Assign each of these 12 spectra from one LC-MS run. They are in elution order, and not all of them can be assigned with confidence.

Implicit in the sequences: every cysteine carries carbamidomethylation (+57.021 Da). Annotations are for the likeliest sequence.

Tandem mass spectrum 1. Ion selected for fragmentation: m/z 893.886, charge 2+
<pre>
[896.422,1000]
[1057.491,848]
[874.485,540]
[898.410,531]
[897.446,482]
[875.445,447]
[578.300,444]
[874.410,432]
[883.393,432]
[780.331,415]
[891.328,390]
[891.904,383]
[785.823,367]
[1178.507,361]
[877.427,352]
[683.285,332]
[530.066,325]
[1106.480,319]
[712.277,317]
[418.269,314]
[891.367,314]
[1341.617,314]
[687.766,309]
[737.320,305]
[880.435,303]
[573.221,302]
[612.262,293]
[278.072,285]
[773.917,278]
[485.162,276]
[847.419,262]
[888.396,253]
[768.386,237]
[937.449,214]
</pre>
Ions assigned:
737.320,y7
683.285,b6
1178.507,b11
612.262,y11-18^2
First choice: TQGCVHGFYGASSMER
How sure: tentative, 60%

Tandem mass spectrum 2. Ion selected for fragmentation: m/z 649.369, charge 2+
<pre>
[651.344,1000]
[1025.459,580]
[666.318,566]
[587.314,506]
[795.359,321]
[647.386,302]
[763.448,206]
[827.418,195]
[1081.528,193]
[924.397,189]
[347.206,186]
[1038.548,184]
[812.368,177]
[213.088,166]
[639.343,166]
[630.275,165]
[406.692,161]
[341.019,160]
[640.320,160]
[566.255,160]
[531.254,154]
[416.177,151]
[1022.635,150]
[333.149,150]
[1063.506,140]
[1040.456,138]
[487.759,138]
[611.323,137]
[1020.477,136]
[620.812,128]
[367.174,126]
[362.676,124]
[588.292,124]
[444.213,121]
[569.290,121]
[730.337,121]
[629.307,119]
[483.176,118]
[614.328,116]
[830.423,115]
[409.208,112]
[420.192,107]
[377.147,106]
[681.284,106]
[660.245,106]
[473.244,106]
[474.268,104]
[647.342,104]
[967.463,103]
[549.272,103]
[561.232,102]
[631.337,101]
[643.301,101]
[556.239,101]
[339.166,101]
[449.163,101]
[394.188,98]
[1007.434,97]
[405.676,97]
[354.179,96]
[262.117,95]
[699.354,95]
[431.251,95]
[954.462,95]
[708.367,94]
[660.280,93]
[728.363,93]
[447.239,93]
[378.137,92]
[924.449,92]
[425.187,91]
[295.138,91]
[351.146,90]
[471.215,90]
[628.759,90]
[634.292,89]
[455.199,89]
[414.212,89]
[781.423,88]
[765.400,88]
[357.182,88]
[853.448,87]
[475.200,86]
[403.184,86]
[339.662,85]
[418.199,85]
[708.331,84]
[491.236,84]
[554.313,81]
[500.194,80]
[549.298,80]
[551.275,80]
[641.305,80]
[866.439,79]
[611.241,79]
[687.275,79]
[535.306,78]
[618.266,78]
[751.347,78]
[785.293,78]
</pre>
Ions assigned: nothing assigned
First choice: none found

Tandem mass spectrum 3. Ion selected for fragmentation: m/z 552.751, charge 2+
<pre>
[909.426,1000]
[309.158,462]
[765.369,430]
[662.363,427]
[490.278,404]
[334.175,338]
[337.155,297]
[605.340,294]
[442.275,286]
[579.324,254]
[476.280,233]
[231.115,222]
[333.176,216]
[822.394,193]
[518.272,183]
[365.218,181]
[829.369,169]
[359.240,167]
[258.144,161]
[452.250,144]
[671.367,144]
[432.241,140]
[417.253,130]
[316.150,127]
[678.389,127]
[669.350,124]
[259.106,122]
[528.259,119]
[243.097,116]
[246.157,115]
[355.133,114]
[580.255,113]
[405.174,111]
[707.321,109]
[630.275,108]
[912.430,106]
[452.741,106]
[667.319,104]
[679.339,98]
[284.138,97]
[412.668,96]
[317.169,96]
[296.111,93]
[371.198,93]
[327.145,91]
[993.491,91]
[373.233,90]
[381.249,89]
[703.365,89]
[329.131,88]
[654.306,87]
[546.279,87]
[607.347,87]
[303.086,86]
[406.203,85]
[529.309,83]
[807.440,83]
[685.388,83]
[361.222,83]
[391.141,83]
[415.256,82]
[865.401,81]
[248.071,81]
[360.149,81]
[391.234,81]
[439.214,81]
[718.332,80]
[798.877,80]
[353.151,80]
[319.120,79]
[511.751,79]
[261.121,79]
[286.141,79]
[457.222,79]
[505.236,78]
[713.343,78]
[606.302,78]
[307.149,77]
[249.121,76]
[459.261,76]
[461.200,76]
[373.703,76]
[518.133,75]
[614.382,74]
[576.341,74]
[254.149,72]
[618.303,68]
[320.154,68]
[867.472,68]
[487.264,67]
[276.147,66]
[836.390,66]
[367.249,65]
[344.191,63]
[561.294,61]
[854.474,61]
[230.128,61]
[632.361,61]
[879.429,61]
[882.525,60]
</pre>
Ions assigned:
246.157,y2 +AR
359.240,y3 +I
669.350,y5 +YM(+15.99)
829.369,y6 +C
442.275,y4-64
605.340,y5-64
765.369,y6-64
259.106,b2-17
First choice: QFCYM(+15.99)IAR
How sure: fairly confident, 90%

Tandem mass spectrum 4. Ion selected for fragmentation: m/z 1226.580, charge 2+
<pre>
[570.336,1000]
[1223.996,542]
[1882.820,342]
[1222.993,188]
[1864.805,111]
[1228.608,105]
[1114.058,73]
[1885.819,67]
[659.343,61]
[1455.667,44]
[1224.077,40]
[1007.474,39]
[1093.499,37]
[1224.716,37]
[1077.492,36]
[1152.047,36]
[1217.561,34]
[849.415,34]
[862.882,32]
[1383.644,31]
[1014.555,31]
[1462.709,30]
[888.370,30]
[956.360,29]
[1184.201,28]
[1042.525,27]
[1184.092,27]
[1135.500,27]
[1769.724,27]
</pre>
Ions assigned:
570.336,y5
1014.555,y9
659.343,b6
1769.724,b16
1882.820,b17 +I
1864.805,b17-18
1217.561,parent-18^2
First choice: AVM(+15.99)DLLGM(+15.99)QTCEGTETIPLNAR
How sure: tentative, 60%

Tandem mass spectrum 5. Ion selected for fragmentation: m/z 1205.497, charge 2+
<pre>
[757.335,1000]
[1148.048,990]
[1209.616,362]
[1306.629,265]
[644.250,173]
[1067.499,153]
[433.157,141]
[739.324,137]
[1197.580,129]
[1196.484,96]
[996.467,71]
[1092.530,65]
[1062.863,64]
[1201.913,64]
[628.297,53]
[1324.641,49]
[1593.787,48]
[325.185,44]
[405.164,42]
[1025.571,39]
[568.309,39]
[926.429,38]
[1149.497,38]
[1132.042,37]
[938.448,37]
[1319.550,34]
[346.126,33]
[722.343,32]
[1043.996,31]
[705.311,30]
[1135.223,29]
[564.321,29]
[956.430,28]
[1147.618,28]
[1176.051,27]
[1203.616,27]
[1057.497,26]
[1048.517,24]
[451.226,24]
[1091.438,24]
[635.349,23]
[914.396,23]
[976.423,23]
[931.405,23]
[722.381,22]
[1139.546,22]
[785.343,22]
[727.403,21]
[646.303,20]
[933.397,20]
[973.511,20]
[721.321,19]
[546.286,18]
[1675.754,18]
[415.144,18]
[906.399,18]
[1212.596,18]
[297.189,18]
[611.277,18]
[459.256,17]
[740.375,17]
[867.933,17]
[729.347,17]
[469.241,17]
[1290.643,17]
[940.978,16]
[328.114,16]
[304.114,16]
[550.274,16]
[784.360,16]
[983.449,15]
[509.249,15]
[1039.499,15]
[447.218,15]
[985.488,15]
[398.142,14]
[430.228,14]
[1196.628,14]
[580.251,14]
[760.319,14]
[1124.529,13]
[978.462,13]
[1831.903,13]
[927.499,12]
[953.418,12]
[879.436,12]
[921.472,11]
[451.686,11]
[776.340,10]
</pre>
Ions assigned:
509.249,y4
1319.550,y10
931.405,b8
1091.438,b9 +C
325.185,b3-18
469.241,b5-18
784.360,b7-18
785.343,b7-17
914.396,b8-17
1196.484,parent-18^2
First choice: QLTGSEWECPQCDFYNYGR
How sure: tentative, 50%

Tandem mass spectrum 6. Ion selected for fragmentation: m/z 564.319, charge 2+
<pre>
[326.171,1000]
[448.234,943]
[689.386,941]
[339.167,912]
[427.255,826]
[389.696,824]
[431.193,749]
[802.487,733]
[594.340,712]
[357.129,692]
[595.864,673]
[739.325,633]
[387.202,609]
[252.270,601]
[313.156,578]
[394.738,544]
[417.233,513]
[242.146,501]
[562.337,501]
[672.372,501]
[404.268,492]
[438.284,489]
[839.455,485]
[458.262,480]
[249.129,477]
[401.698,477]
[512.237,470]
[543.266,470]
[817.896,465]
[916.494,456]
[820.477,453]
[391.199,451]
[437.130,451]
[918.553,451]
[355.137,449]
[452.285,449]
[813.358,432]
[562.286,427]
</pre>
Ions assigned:
689.386,y6
326.171,b3 +DPL
First choice: DPLLIEDGKK
How sure: doubtful, 35%

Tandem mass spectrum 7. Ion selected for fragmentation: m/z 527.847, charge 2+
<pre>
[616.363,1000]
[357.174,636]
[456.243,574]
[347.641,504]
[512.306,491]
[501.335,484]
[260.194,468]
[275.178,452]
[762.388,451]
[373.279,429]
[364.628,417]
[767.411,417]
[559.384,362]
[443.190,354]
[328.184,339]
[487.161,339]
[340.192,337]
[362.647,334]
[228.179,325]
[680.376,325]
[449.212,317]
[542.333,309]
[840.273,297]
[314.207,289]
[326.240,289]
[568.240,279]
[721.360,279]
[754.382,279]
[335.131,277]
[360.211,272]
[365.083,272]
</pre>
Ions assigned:
260.194,y2 +LK
373.279,y3 +L
501.335,y4 +Q
616.363,y5 +D
326.240,b3 +LLV
328.184,int. VLD
357.174,int. LDQ
456.243,int. VLDQ
First choice: LLVLDQLLK
How sure: fairly confident, 85%

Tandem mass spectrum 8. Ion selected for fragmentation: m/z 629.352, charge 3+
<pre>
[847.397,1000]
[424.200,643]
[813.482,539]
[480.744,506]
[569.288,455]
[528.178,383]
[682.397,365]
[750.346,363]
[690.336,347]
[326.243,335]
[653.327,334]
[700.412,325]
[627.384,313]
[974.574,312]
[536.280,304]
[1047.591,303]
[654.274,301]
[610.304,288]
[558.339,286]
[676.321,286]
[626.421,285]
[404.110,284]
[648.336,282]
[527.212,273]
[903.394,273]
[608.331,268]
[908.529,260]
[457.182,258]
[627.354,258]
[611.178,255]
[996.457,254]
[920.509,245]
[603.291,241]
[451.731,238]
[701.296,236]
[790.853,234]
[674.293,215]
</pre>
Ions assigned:
750.346,y6
847.397,y7 +P
424.200,y7^2
480.744,y8^2 +L
701.296,int. PSEQQM
First choice: LLPLAIFSALPSEQQMK
How sure: tentative, 60%

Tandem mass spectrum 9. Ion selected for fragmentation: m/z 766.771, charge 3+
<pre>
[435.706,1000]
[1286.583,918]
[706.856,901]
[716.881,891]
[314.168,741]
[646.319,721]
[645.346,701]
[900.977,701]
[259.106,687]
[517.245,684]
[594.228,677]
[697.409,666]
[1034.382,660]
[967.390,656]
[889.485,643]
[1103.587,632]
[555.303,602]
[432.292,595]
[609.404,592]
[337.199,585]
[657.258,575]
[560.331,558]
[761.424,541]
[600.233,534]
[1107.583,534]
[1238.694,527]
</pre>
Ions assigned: nothing assigned
First choice: no peptide assigned

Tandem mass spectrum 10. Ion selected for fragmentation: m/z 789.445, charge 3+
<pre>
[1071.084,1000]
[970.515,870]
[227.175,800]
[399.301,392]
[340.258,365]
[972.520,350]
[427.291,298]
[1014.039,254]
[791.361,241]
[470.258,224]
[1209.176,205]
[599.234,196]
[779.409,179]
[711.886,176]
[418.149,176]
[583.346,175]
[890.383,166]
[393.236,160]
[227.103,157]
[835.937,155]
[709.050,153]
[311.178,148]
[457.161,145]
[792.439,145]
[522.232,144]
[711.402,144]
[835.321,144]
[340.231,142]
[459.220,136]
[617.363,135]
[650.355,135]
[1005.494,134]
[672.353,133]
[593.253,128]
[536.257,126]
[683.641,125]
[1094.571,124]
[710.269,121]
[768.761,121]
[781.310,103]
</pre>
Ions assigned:
890.383,y7
779.409,y14^2
970.515,y18^2
1014.039,y19^2 +S
227.175,b2 +LL
340.258,b3 +L
427.291,b4 +S
First choice: LLLSPTALAGIVTLLHACLDM(+15.99)K
How sure: fairly confident, 90%

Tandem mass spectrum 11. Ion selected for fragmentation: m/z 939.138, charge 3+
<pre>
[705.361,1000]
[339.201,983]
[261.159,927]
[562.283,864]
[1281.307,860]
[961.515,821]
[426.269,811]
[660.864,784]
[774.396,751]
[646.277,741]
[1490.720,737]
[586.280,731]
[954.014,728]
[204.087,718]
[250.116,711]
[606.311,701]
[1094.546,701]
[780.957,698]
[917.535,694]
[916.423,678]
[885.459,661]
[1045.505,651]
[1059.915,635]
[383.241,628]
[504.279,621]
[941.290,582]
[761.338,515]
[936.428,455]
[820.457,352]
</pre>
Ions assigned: nothing assigned
First choice: no confident match

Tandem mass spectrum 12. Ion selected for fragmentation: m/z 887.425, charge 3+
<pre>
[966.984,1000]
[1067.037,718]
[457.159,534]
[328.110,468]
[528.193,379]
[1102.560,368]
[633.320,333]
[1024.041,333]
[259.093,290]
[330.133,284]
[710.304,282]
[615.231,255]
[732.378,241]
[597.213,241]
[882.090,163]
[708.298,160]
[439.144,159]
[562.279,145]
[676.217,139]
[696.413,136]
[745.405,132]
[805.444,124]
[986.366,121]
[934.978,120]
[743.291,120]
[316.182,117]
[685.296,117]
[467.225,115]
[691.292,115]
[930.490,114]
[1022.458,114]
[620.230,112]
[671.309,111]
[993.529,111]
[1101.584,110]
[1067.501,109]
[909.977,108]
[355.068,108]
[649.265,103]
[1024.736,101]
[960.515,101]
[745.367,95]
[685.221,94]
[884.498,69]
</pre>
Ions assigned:
562.279,y4
633.320,y5 +A
732.378,y6 +V
1101.584,y9 +QQI
966.984,y16^2
1067.037,y18^2 +SI
1102.560,y19^2 +A
328.110,b3 +(-17.03)-QSE
457.159,b4 +E
528.193,b5 +A
615.231,b6 +S
934.978,y16-64^2
439.144,b4-18
597.213,b6-18
710.304,b7-18
259.093,int. EE
First choice: (-17.03)-QSEEASIDDLM(+15.99)ELVQQIVAFHMK
How sure: fairly confident, 90%

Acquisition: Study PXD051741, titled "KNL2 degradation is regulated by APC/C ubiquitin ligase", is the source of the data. Taxon: Arabidopsis thaliana. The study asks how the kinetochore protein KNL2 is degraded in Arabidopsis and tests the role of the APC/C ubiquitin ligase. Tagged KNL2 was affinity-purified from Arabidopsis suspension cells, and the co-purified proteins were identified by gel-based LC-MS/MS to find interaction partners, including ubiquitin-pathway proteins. Sample conditions: extract: IgG bead affinity purification, in-gel tryptic digest. Proteins were digested with trypsin. Spectra were acquired on maXis.